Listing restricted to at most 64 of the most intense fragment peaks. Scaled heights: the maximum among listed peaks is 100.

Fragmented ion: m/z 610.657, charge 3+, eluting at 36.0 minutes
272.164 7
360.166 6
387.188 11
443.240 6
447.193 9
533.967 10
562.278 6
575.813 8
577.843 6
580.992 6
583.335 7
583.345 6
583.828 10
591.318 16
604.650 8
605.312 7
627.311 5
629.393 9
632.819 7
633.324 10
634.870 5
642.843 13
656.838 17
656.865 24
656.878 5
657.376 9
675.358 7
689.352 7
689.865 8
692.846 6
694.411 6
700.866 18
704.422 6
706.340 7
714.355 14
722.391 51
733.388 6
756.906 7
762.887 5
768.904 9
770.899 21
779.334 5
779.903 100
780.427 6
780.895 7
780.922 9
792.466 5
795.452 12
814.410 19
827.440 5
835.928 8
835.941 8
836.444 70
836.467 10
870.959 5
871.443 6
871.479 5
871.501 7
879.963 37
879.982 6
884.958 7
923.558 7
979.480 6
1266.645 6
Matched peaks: 272.164 (b3) | 387.188 (b4) | 447.193 (internal SLDM) | 583.335 (y10++) | 604.650 (precursor-H2O+++) | 632.819 (b11++) | 633.324 (b11++ isotope) | 656.865 (y11++) | 694.411 (y6) | 722.391 (y12++) | 770.899 (y13-H2O++) | 779.334 (b7) | 779.903 (y13++) | 795.452 (y7) | 827.440 (y14-H2O++) | 836.444 (y14++) | 870.959 (y15-H2O++) | 871.443 (y15-NH3++) | 879.963 (y15++) | 923.558 (y8)
Possible sequences: {"ASLDMFNQKTKASLYL": "99%"}
Chemical formula: C82H132N20O25S | Calculated mass: 1828.9393 Da | Intensity explained: 53% | Backbone bonds with an ion: 11 of 15 | Protein match: Hydroxymethylglutaryl-CoA synthase, mitochondrial (Hmgcs2, P54869) | Residues: 359-374 | Taxon: Mus musculus | Observed mass: 1828.949 Da | Stretches of unproven order: A12-L16

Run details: Derived from Mus musculus. Conditions of this sample: material: liver; extract: endogenous peptide extract. Proteolytic digestion was not part of the sample preparation. Source instrument: timsTOF HT.